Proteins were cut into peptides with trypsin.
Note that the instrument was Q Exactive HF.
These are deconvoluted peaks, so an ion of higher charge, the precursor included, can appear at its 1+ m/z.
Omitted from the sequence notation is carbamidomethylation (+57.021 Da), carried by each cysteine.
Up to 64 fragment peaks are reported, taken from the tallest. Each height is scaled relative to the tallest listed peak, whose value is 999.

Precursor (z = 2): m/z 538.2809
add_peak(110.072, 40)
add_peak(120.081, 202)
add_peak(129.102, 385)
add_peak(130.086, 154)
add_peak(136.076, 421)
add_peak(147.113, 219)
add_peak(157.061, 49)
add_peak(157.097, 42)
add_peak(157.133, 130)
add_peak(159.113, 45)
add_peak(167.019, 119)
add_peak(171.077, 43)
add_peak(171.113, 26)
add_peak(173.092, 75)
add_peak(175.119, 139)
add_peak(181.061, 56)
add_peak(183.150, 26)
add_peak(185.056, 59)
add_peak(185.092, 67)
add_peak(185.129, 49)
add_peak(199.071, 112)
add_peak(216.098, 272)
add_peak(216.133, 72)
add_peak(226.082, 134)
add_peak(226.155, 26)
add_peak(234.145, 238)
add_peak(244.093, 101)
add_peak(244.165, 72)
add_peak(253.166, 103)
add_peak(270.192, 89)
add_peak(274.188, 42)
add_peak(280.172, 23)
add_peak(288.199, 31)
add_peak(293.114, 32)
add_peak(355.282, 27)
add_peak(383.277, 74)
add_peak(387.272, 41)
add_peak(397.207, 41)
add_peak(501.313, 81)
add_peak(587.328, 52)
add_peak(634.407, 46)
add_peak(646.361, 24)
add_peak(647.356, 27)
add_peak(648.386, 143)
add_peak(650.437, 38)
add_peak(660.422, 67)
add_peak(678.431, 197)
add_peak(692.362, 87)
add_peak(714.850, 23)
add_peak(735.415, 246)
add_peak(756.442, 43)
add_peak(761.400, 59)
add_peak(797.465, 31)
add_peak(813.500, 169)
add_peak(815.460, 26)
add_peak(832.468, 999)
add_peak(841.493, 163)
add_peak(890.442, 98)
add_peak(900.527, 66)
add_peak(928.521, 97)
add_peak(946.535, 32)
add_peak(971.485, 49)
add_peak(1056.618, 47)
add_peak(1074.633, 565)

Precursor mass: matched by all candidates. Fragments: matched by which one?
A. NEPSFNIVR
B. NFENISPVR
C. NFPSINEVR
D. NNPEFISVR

A

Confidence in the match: high, 99%
Explained peaks: 175.12 (y1) | 274.19 (y2) | 387.27 (y3) | 501.31 (y4) | 648.39 (y5) | 735.42 (y6) | 832.47 (y7) | 244.09 (b2) | 226.08 (b2-18) | 216.10 (a2) | 120.08 (Imm-F)